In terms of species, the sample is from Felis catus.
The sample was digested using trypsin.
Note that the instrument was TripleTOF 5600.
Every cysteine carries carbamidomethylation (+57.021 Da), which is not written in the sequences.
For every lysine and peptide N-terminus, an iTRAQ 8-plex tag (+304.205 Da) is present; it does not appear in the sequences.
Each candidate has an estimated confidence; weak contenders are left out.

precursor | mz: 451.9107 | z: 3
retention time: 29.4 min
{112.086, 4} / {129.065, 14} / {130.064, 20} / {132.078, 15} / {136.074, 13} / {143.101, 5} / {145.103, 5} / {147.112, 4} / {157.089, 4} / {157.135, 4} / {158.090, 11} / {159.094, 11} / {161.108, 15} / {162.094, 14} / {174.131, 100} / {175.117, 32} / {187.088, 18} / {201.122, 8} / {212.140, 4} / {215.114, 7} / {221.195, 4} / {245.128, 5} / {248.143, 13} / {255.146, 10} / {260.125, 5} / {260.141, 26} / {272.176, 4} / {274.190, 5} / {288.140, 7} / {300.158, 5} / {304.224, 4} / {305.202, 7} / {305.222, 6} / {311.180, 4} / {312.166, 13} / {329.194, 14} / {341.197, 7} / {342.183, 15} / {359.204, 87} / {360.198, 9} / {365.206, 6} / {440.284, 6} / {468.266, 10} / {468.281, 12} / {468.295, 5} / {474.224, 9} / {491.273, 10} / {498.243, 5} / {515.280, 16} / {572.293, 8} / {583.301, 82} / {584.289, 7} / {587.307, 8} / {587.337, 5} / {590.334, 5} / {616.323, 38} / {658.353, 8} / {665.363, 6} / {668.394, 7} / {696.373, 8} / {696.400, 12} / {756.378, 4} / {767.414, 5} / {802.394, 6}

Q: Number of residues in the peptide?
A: It has 9 residues.

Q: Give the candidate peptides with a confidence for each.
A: YDLALDPSR 99%

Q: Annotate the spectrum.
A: imm(R-NH3) at 112.086; imm(Y) at 136.074; y1-NH3 at 158.090; y1 at 175.117; y2-NH3 at 245.128; y3-H2O at 341.197; y3-NH3 at 342.183; y3 at 359.204; a1 at 440.284; b1 at 468.281; y4 at 474.224; b2 at 583.301; y5 at 587.307; y6 at 658.353; a3 at 668.394; b3 at 696.400; b4 at 767.414

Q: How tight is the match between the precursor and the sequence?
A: The calculated m/z equals 451.9154; accordingly, the error equals -10.3 ppm.

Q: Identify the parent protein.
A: VWFA domain-containing protein (ITGAD, A0ABI7YHW9), residues 674 to 682.

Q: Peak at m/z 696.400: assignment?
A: The peak at m/z 696.400 is the ion b3, which here means the first 3 residues (YDL), charge 1+.

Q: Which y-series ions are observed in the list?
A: y1, y3, y4, y5 and y6.